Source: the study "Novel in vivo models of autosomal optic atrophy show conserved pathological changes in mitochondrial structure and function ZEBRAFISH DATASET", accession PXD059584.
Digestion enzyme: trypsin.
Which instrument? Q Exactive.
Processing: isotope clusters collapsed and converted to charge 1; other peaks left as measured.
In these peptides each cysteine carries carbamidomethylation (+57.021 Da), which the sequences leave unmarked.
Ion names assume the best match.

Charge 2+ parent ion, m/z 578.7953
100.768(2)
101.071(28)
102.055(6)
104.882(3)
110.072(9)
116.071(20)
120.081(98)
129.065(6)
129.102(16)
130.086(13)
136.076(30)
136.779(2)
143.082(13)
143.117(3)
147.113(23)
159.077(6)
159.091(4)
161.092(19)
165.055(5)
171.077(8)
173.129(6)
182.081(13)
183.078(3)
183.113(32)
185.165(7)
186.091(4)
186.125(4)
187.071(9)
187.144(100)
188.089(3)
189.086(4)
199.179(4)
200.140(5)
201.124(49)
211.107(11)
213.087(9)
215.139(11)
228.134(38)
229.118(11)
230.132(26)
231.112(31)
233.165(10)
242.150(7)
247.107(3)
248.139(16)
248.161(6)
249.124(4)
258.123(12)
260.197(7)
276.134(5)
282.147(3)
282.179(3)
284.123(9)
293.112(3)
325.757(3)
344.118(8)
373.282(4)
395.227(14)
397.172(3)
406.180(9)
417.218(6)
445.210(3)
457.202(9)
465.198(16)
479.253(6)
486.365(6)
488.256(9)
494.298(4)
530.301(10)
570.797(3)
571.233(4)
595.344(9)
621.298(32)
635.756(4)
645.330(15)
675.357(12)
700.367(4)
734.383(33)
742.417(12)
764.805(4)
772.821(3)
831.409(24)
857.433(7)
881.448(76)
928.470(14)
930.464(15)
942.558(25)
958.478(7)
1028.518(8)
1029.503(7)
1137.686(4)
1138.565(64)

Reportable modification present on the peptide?
No modification to report.

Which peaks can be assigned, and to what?
120.081 is immonium F; 201.124 is a2; 147.113 is y1; 129.102 is y1-H2O; 928.470 is y8; 395.227 is y3; 130.086 is y1-NH3; 742.417 is y6; 229.118 is b2; 211.107 is b2-H2O; 595.344 is y5; 857.433 is y7; 102.055 is a1; 248.161 is y2; 494.298 is y4; 282.147 is b3-H2O; 397.172 is b4-H2O

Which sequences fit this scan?
EVADFTVFTK (99%)

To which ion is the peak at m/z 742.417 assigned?
For m/z 742.417, the assignment is y6: the last 6 residues (FTVFTK), charge 1+.

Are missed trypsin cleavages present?
No missed sites.